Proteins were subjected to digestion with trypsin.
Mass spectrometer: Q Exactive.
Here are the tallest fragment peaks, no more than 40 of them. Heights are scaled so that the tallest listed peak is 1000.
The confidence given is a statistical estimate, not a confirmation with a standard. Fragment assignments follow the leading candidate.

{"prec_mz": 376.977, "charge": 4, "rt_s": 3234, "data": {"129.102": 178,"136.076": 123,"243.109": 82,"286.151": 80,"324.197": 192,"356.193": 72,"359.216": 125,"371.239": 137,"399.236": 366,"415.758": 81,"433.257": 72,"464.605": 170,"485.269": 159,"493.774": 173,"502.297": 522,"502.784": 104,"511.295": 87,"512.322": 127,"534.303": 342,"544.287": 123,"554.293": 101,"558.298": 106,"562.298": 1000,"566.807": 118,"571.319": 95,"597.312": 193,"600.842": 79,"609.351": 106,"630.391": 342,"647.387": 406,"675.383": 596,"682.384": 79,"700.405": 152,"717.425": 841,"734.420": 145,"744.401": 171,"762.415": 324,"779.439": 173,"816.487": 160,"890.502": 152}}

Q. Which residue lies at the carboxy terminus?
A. Lysine, i.e. K.

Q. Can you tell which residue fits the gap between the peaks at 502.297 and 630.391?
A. Delta = 128.094; match: lysine (K) (residue mass 128.095).

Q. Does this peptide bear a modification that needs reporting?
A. None to report.

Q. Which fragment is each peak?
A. internal ERLY = 562.298, y6 = 717.425, b5 = 675.383, y4 = 502.297, a5 = 647.387, b3 = 399.236, y5 = 630.391, y1-H2O = 129.102, y11+++ = 464.605, y4-NH3 = 485.269, y6-NH3 = 700.405, a3 = 371.239, b4 = 512.322, y6++ = 359.216, imm Y = 136.076, internal NQ = 243.109, y7++ = 415.758, internal ER = 286.151, internal NQL = 356.193, internal RLY = 433.257

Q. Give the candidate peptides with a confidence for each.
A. LERLYLSKNQLK 0.99

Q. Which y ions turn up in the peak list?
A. y4, y5, y6, y7 and y11.

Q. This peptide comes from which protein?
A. Decorin (Dcn, P28654), residues 126 to 137.

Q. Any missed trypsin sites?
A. Count: 2. Location: after R3 and K8.